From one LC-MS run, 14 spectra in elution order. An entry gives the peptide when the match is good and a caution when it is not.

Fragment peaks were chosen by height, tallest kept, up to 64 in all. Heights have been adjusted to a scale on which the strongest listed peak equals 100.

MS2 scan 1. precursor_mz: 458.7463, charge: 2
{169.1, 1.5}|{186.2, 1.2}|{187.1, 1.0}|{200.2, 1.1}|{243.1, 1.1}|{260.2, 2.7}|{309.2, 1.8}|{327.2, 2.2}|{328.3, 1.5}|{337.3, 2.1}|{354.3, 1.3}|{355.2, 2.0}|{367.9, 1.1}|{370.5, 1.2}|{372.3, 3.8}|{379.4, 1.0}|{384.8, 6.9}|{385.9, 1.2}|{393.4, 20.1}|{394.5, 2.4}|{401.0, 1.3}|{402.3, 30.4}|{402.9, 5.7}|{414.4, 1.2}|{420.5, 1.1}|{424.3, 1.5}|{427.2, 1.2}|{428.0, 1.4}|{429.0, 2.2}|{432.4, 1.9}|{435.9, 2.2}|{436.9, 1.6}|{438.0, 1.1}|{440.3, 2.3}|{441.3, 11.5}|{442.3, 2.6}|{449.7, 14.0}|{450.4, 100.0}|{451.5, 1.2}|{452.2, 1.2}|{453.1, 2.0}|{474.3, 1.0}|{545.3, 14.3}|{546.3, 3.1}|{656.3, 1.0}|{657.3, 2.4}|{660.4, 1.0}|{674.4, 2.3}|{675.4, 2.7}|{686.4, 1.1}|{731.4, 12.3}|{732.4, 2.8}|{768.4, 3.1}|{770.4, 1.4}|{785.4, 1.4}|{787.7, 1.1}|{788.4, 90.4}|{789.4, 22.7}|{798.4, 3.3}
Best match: KGGEARGEL
Reliability: 99%
Theoretical neutral mass: 915.4774 Da; Order not fixed by the main ion series: A5-E8
Matched peaks:
372.3: b4
393.4: b8 2+
449.7: precursor-H2O 2+
545.3: y5
546.3: y5 M+1
657.3: y6-NH3
674.4: y6
731.4: y7
732.4: y7 M+1
768.4: b8-NH3
788.4: y8
789.4: y8 M+1

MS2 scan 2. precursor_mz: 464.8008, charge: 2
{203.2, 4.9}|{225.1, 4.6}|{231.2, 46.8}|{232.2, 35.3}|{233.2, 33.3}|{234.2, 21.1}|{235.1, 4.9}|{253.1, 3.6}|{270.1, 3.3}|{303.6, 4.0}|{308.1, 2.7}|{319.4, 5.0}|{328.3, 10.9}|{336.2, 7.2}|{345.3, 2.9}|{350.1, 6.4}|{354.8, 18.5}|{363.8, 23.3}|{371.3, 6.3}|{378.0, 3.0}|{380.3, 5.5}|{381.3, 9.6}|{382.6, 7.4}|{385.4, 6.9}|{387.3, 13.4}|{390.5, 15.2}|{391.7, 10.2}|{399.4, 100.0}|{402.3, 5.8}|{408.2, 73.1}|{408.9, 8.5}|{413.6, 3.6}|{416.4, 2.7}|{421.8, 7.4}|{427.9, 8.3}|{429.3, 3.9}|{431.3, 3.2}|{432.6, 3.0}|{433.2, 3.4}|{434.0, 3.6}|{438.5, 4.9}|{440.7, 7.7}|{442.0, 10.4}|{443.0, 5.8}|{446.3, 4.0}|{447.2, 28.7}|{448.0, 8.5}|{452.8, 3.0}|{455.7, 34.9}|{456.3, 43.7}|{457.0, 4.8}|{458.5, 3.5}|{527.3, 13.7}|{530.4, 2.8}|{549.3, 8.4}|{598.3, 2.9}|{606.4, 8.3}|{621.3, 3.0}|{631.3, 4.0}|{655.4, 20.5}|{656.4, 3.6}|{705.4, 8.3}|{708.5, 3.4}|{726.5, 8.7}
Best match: LREKKAAL
Reliability: 90%
Not ruled out: LERKKAIA (5%)
Theoretical neutral mass: 927.5866 Da; Order not fixed by the main ion series: A7-L8
Matched peaks (best match):
203.2: y2
253.1: b2-NH3
270.1: b2
328.3: b5 2+
363.8: b6 2+
371.3: a3
381.3: b3-H2O
399.4: b3
402.3: y4
408.2: y7 2+
455.7: precursor-H2O 2+
527.3: b4
530.4: y5
655.4: b5
656.4: b5 M+1
708.5: b6-H2O
726.5: b6

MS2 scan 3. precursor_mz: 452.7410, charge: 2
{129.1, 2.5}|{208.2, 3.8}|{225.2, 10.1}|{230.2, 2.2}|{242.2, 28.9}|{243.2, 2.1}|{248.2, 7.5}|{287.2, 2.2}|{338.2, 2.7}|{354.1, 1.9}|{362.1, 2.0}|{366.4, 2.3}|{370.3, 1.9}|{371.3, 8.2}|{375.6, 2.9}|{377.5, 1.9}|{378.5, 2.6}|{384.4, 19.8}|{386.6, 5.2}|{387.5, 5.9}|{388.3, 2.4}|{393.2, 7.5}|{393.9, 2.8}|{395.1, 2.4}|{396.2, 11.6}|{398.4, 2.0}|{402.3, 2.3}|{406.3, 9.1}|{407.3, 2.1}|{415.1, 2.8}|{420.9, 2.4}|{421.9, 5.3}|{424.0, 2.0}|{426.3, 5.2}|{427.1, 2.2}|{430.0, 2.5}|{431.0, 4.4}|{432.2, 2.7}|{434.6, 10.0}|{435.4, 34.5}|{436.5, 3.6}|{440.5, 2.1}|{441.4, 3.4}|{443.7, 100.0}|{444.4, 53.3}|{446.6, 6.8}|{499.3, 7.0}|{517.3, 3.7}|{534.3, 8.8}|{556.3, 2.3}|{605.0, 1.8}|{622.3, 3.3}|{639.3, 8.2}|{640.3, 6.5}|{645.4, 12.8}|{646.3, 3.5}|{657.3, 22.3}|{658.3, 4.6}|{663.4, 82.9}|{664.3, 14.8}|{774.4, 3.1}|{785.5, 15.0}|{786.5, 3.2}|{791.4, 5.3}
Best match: LQEQGTKT
Reliability: 99%
Theoretical neutral mass: 903.4662 Da; Order not fixed by the main ion series: none
Matched peaks:
225.2: b2-NH3
230.2: y2-H2O
242.2: b2
248.2: y2
371.3: b3
384.4: b7-H2O 2+
396.2: y7 2+
406.3: y4
407.3: y4 M+1
443.7: precursor-H2O 2+
499.3: b4
517.3: y5-NH3
534.3: y5
556.3: b5
639.3: b6-H2O
645.4: y6-H2O
657.3: b6
658.3: b6 M+1
663.4: y6
664.3: y6 M+1
774.4: y7-NH3
785.5: b7
786.5: b7 M+1
791.4: y7

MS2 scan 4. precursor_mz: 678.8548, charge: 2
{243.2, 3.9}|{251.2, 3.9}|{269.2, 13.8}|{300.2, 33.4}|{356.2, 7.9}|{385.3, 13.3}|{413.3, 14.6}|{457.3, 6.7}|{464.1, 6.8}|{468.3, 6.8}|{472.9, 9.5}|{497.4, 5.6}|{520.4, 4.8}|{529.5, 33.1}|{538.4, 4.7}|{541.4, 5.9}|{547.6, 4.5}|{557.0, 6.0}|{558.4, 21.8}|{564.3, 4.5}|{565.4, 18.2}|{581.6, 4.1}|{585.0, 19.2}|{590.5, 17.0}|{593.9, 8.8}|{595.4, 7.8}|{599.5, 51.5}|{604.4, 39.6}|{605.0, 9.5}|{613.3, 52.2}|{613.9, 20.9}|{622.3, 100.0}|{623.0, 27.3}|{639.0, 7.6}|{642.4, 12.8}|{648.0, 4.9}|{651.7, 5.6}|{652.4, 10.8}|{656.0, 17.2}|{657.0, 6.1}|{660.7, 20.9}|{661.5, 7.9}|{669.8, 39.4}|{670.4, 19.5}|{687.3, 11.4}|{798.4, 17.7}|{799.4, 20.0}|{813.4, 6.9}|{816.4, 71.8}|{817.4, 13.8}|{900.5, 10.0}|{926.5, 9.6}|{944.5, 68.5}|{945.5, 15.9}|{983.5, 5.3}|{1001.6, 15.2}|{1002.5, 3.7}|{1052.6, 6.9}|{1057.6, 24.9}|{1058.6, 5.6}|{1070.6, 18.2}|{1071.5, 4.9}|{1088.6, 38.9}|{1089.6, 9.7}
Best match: IGEIKEETTSHL
Reliability: 99%
Theoretical neutral mass: 1355.6933 Da; Order not fixed by the main ion series: H11-L12
Matched peaks:
251.2: y2-H2O
269.2: y2
300.2: b3
356.2: y3
385.3: a4
413.3: b4
457.3: y4
472.9: y8 2+
529.5: y9 2+
541.4: b5
558.4: y5
585.0: y10-H2O 2+
593.9: y10 2+
613.3: b11 2+ or y11-H2O 2+
622.3: y11 2+
642.4: a6
652.4: b6-H2O
669.8: precursor-H2O 2+
670.4: b6
687.3: y6
798.4: y7-H2O
799.4: b7
816.4: y7
817.4: y7 M+1
900.5: b8
926.5: y8-H2O
944.5: y8
945.5: y8 M+1
983.5: b9-H2O
1001.6: b9
1002.5: b9 M+1
1057.6: y9
1058.6: y9 M+1
1070.6: b10-H2O
1088.6: b10
1089.6: b10 M+1

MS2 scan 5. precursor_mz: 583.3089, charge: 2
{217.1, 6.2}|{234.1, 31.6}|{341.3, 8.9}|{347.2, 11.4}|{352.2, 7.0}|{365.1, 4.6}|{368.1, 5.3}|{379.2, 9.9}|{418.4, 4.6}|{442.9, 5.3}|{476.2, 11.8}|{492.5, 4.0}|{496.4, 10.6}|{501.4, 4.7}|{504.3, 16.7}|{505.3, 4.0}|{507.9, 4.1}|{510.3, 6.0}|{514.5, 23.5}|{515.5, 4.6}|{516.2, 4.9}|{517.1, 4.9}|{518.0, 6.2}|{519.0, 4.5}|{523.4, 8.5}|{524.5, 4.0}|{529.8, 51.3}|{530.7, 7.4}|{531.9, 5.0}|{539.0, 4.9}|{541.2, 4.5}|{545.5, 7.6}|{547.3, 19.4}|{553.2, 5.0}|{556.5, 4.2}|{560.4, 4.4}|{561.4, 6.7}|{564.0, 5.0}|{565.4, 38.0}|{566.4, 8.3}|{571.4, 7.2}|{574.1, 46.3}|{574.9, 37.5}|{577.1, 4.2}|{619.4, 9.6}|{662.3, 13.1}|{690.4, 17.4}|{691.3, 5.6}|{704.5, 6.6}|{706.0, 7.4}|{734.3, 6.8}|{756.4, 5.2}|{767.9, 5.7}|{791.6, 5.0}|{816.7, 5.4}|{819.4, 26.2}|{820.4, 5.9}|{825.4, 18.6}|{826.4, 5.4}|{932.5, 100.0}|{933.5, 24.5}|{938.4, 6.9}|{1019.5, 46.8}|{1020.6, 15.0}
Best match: KVLYDAEISQ
Reliability: 95%
Theoretical neutral mass: 1164.6027 Da; Order not fixed by the main ion series: K1-V2
Matched peaks:
217.1: y2-NH3
234.1: y2
341.3: b3
347.2: y3
476.2: y4
504.3: b4
505.3: b4 M+1
547.3: y5
574.1: precursor-H2O 2+
619.4: b5
662.3: y6
690.4: b6
691.3: b6 M+1
819.4: b7
820.4: b7 M+1
825.4: y7
826.4: y7 M+1
932.5: b8
933.5: b8 M+1
938.4: y8
1019.5: b9
1020.6: b9 M+1

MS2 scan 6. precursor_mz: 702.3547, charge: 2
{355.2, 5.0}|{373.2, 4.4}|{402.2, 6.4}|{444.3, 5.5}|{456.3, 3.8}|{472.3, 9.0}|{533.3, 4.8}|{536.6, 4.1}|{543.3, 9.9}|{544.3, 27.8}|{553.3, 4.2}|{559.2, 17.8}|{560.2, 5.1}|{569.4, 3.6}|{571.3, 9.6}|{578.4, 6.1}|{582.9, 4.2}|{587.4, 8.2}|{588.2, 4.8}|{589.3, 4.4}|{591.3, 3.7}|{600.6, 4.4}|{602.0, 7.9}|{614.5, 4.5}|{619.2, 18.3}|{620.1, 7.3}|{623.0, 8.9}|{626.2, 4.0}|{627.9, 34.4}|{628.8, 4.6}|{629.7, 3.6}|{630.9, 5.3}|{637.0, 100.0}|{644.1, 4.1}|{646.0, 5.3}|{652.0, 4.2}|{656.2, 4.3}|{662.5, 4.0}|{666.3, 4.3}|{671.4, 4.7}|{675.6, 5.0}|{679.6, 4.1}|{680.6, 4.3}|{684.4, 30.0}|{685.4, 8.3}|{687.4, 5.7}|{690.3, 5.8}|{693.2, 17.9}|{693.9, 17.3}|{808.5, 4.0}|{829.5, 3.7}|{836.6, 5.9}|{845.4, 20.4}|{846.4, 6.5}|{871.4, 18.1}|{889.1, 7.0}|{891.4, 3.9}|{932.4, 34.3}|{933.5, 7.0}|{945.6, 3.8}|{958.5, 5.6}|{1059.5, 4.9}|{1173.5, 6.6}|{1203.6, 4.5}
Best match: SLKDDPSQSTNVL
Reliability: 99%
Theoretical neutral mass: 1402.6940 Da; Order not fixed by the main ion series: S1-L2, K3-D4, S7-Q8
Matched peaks:
444.3: b4
533.3: y5
559.2: b5
560.2: b5 M+1
587.4: b11 2+
627.9: b12-H2O 2+
637.0: b12 2+
656.2: b6
693.2: precursor-H2O 2+
845.4: y8
846.4: y8 M+1
871.4: b8
958.5: b9
1059.5: b10
1173.5: b11
1203.6: y11

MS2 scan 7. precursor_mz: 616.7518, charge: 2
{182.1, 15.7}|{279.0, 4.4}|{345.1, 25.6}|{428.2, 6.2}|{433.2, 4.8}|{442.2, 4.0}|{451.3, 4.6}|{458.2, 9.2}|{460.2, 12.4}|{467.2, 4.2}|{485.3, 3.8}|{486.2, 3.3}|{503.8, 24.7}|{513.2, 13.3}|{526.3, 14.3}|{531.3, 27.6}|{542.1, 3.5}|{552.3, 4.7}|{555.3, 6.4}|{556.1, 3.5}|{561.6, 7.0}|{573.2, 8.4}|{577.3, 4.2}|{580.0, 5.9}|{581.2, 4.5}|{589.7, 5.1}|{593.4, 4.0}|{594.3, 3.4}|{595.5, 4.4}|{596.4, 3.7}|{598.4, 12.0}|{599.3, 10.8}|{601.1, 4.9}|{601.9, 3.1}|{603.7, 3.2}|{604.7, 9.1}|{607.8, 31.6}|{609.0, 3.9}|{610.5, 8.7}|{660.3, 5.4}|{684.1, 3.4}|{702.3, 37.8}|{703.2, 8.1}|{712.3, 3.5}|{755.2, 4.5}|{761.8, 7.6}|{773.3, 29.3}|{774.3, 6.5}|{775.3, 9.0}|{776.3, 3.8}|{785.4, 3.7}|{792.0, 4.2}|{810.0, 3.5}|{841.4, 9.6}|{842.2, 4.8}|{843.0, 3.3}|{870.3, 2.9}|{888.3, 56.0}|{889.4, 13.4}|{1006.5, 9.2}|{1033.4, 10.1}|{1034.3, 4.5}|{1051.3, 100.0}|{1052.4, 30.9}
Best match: LQSEDEADYY
Reliability: 99%
Theoretical neutral mass: 1231.4881 Da; Order not fixed by the main ion series: L1-E4
Matched peaks:
182.1: y1
345.1: y2
442.2: y3-H2O
458.2: b4
460.2: y3
513.2: y4-H2O
531.3: y4
555.3: b5-H2O
573.2: b5
607.8: precursor-H2O 2+
660.3: y5
702.3: b6
703.2: b6 M+1
755.2: b7-H2O
773.3: b7
774.3: b7 M+1
775.3: y6
776.3: y6 M+1
870.3: b8-H2O
888.3: b8
889.4: b8 M+1
1033.4: b9-H2O
1051.3: b9
1052.4: b9 M+1

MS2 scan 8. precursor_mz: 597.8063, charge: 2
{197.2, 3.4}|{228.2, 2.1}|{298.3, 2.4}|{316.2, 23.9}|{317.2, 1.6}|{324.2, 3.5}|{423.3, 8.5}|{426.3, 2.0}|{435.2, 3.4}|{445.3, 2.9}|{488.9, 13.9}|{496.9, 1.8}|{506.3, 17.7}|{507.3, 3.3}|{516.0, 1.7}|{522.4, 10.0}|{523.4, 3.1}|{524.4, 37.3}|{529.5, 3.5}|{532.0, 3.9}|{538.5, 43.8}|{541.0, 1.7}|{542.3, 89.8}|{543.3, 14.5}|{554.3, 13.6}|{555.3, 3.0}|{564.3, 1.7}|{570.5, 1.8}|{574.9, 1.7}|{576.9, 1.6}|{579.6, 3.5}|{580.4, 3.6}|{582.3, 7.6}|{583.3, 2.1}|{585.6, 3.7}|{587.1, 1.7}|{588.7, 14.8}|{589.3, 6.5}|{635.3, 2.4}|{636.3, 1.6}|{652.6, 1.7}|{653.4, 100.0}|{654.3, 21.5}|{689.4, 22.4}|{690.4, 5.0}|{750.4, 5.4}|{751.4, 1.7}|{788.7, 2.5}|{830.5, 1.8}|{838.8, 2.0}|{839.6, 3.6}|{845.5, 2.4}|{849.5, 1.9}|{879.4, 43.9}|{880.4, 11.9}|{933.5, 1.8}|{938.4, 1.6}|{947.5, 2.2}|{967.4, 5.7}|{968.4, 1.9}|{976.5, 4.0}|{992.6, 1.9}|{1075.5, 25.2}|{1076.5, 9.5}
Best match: VKDYFPEPVT
Reliability: 99%
Theoretical neutral mass: 1193.5968 Da; Order not fixed by the main ion series: V1-K2, D3-Y4
Matched peaks:
228.2: b2
298.3: y3-H2O
316.2: y3
445.3: y4
488.9: b8 2+
506.3: b4
507.3: b4 M+1
538.5: b9 2+
542.3: y5
543.3: y5 M+1
588.7: precursor-H2O 2+
635.3: b5-H2O
653.4: b5
654.3: b5 M+1
689.4: y6
690.4: y6 M+1
750.4: b6
751.4: b6 M+1
879.4: b7
880.4: b7 M+1
967.4: y8
968.4: y8 M+1
976.5: b8
1075.5: b9
1076.5: b9 M+1

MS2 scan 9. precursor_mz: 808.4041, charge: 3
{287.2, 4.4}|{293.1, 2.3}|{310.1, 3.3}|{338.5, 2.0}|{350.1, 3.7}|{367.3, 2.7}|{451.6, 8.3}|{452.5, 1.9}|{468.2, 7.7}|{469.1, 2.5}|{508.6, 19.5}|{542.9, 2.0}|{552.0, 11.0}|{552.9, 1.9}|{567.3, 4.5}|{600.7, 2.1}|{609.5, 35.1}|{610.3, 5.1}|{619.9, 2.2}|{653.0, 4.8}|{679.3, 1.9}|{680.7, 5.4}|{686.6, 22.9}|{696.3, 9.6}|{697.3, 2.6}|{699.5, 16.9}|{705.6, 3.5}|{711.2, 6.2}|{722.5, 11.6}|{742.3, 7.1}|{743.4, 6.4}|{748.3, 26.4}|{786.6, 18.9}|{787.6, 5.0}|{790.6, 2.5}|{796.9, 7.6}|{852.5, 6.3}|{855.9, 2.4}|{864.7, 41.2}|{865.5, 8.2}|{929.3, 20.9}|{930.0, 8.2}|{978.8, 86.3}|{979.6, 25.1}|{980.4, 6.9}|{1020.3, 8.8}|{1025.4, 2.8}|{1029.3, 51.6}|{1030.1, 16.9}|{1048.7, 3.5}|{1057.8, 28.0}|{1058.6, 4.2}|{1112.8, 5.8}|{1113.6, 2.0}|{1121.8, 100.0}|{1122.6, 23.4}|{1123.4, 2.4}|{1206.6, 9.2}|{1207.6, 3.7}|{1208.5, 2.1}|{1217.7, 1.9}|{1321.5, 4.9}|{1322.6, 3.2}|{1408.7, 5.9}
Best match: HRQGPVNLLSDPEQGVEVTGQY
Reliability: 99%
Theoretical neutral mass: 2422.1877 Da; Order not fixed by the main ion series: H1-L8, P12-E13, G15-V16
Matched peaks:
293.1: y2-NH3
310.1: y2
350.1: y3-NH3
367.3: y3
451.6: b8 2+
468.2: y4
469.1: y4 M+1
508.6: b9 2+
552.0: b10 2+
567.3: y5
609.5: b11 2+
686.6: b19 3+
696.3: y6
697.3: y6 M+1
722.5: b13 2+
748.3: b21 3+
786.6: b14 2+
852.5: y8
864.7: b16 2+
929.3: b17 2+
978.8: b18 2+
1020.3: b19-H2O 2+
1029.3: b19 2+
1048.7: b20-H2O 2+
1057.8: b20 2+
1121.8: b21 2+
1206.6: y11
1207.6: y11 M+1
1217.7: b11
1321.5: y12
1322.6: y12 M+1
1408.7: y13

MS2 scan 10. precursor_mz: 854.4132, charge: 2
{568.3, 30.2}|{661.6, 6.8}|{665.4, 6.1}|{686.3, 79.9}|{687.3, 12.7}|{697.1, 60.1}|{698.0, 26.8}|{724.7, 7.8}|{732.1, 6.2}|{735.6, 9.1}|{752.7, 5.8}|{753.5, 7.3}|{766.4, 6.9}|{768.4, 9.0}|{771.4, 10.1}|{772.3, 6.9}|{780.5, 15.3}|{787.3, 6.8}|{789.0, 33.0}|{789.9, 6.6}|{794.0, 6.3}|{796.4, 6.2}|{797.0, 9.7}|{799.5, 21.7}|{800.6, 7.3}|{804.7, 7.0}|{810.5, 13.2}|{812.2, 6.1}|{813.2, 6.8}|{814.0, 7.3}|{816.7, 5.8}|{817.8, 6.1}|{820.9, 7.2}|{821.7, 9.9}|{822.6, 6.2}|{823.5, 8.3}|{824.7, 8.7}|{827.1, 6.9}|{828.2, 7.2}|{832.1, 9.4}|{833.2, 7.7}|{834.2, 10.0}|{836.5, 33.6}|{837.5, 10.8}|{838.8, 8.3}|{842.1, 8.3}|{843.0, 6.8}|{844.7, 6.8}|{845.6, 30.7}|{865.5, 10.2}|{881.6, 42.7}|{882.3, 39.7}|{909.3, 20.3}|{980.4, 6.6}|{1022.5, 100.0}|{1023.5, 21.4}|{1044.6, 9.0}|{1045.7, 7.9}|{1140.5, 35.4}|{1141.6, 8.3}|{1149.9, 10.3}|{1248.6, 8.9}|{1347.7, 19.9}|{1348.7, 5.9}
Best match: N[+0.9840]RAPQPDELPEVDNL
Reliability: 85%
Not ruled out: NRAPQ[+0.9840]PDELPEVDNL (10%)
Theoretical neutral mass: 1706.8111 Da; Order not fixed by the main ion series: R2-Q5, P10-E11, D13-N14
Matched peaks (best match):
568.3: b5
665.4: b6
686.3: y6
687.3: y6 M+1
780.5: b7
789.0: b14 2+
797.0: y14 2+
799.5: y7
800.6: y7 M+1
845.6: precursor-H2O 2+
909.3: b8
1022.5: b9
1023.5: b9 M+1
1140.5: y10
1141.6: y10 M+1
1248.6: b11
1347.7: b12

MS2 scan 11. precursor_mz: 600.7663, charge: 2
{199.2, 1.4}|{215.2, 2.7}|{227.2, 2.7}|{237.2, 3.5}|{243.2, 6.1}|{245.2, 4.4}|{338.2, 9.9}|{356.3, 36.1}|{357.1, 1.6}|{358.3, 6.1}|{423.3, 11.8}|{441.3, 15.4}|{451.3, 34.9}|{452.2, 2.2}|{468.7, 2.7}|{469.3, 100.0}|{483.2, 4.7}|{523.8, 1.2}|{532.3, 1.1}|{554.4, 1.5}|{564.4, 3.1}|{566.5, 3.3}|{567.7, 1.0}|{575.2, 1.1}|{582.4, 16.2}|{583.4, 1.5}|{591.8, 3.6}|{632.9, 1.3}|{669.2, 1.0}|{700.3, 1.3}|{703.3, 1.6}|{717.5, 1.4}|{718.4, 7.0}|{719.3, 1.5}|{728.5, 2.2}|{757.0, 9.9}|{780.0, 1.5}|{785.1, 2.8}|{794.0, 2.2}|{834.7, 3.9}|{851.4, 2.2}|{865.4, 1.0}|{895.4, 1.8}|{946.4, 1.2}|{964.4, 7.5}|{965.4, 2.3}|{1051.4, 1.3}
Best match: FGTPEGEFVSM
Reliability: 90%
Theoretical neutral mass: 1199.5169 Da; Order not fixed by the main ion series: F1-E7, F8-V9, S10-M11
Matched peaks:
237.2: y2
483.2: y4
591.8: precursor-H2O 2+
718.4: b7
719.3: b7 M+1
964.4: b9
965.4: b9 M+1

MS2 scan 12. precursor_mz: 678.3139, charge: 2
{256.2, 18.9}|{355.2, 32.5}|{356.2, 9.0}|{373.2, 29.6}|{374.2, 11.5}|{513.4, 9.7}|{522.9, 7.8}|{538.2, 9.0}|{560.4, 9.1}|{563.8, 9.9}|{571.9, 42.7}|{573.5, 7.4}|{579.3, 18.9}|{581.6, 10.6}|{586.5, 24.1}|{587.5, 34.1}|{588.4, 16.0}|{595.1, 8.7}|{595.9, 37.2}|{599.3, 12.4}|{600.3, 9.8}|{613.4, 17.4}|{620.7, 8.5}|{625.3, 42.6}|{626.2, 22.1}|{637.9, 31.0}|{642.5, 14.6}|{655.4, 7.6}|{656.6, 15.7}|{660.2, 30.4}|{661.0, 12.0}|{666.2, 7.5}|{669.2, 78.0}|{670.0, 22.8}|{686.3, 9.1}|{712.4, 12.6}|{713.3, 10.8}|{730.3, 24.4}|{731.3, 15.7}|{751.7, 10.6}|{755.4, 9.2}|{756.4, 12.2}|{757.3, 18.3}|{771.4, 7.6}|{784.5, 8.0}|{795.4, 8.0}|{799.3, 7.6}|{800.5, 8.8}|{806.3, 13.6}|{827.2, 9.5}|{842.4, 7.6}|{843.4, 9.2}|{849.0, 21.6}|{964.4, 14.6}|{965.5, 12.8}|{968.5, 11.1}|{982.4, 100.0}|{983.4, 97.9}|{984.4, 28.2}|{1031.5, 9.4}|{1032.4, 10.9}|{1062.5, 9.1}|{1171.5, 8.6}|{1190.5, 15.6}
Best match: TATVPEMSDVGTF as its M+1 isotope
Reliability: 90%
Theoretical neutral mass: 1353.6122 Da; Order not fixed by the main ion series: T1-V4, P5-E6, D9-V10, G11-F13
Matched peaks:
256.2: b3-H2O
355.2: b4-H2O
356.2: b4-H2O M+1
373.2: b4
538.2: y5
599.3: b6
625.3: y6
626.2: y6 M+1
669.2: precursor-H2O 2+
712.4: b7-H2O
730.3: b7
756.4: y7
799.3: b8-H2O
964.4: y9-H2O
982.4: y9
1031.5: b10
1171.5: b12-H2O

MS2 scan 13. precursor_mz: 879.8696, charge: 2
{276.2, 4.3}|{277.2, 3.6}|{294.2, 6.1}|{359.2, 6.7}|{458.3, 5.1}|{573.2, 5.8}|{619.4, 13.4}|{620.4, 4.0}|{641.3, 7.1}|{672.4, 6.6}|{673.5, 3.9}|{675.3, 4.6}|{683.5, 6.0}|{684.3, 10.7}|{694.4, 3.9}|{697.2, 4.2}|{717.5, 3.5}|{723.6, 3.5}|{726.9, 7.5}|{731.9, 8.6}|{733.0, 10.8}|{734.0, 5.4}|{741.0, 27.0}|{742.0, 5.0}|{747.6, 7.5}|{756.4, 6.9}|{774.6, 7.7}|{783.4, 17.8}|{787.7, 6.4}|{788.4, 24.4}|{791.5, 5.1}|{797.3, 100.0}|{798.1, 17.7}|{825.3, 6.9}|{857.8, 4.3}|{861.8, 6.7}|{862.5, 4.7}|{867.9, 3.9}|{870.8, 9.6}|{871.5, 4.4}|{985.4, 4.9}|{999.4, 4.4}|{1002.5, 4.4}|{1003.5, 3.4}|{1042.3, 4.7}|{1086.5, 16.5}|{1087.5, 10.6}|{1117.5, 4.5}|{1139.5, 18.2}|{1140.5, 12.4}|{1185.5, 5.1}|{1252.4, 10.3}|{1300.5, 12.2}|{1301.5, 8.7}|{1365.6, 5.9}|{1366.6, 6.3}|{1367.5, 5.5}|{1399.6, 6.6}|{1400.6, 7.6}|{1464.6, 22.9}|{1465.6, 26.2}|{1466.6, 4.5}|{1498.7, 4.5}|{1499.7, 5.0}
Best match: SC[+57.0215]C[+57.0215]EC[+57.0215]KC[+57.0215]GPIDLLF
Reliability: 99%
Theoretical neutral mass: 1757.7245 Da; Order not fixed by the main ion series: S1-C5, L13-F14
Matched peaks:
684.3: b11 2+
697.2: b5
717.5: y6
731.9: b12-H2O 2+
741.0: b12 2+
774.6: y7
797.3: a6 or b13 2+
825.3: b6
870.8: precursor-H2O 2+
985.4: b7
1042.3: b8
1139.5: b9
1140.5: b9 M+1
1252.4: b10

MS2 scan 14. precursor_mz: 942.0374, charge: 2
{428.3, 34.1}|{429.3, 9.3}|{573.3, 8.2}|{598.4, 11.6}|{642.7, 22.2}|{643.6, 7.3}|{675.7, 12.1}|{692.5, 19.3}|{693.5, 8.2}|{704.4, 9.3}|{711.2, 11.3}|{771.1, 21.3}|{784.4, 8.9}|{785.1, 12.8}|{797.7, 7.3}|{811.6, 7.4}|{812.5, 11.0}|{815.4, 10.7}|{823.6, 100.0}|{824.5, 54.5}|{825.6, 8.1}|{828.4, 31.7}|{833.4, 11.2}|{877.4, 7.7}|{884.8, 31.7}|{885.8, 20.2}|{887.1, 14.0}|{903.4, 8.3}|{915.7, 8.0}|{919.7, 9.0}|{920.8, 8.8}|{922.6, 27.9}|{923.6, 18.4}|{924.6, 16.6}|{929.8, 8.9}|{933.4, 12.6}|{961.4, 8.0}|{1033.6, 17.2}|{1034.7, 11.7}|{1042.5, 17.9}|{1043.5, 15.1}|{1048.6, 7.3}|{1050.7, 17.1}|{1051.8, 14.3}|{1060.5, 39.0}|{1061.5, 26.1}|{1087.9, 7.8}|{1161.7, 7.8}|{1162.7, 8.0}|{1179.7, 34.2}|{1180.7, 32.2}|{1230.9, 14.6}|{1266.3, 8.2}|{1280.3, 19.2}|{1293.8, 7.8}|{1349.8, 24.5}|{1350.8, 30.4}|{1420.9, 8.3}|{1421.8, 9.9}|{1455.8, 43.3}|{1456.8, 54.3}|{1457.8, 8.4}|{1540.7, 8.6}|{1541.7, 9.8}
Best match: N[+0.9840]LSFAGLEQVPKGLPAKL
Reliability: 75%
Matched peaks:
428.3: y4
429.3: y4 M+1
573.3: b6-H2O
598.4: y6
675.7: y13 2+
704.4: b7
711.2: y14 2+
812.5: b16 2+
815.4: b8-H2O
823.6: y8
824.5: y8 M+1
828.4: y16 2+
833.4: b8
884.8: y17 2+
922.6: y9
923.6: y9 M+1
961.4: b9
1033.6: y10-NH3
1034.7: y10-NH3 M+1
1042.5: b10-H2O
1050.7: y10
1051.8: y10 M+1
1060.5: b10
1061.5: b10 M+1
1161.7: y11-H2O
1162.7: y11-NH3
1179.7: y11
1180.7: y11 M+1
1349.8: y13
1420.9: y14
1455.8: b14

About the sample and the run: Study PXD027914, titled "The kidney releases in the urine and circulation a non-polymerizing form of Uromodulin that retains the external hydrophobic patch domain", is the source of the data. The biological source of the sample is Homo sapiens. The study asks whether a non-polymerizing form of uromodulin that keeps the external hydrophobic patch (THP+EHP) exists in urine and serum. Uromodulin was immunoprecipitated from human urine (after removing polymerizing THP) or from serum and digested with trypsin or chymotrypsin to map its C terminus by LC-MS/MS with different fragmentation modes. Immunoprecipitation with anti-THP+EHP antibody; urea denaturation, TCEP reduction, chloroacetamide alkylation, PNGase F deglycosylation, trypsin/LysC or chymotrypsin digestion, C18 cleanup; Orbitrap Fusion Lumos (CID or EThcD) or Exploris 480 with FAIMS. Experimental condition: method: Orbitrap Fusion Lumos, chymotrypsin digest, CID. The digest was prepared with chymotrypsin. MS/MS fragmentation: CID. Fragment masses are of low resolution, good to about 0.5 m/z.